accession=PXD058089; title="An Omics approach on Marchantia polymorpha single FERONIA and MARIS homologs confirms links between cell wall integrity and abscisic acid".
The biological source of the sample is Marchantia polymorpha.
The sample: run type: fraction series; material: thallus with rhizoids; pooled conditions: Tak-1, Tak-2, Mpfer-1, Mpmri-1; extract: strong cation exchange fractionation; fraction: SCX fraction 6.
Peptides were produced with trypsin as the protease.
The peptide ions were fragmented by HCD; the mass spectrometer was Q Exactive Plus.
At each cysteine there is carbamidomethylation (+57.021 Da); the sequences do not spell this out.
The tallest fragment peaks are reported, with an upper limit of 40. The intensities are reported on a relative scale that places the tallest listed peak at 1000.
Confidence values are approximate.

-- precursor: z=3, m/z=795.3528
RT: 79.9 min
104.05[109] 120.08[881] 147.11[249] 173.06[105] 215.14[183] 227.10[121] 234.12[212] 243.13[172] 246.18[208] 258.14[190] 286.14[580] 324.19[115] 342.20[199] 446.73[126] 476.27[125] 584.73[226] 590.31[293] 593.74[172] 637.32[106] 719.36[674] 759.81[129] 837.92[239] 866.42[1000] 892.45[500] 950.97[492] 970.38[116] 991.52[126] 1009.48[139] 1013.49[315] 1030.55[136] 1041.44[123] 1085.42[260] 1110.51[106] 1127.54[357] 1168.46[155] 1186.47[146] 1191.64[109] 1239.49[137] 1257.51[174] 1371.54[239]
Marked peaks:
147.11	y1+ +K
246.18	y2+ +V
476.27	y4+ +TE
590.31	y5+ +N
719.36	y6+ +E
866.42	y7+ +F
1013.49	y8+ +F
1127.54	y9+ +N
173.06	b2+ +DG
286.14	b3+ +L
1085.42	b10+
1186.47	b11+ +T
593.74	b11++
1257.51	b12+ +A
1371.54	b13+ +N
759.81	b14++ +F
1110.51	y9-NH3+
1041.44	y18-NH3++
1168.46	b11-H2O+
584.73	b11-H2O++
1239.49	b12-H2O+
258.14	a3+
104.05	imm M
120.08	imm F
Interpretation: DGLMATHDEDTANFFENTEVK (0.99)
Mods: none
Chemical formula: C101H150N26O39S
Calculated monoisotopic mass: 2383.0274 Da
Precursor mass error: +3.8 ppm
Order not shown by the fragments: D1-G2, M4-D10, T18-E19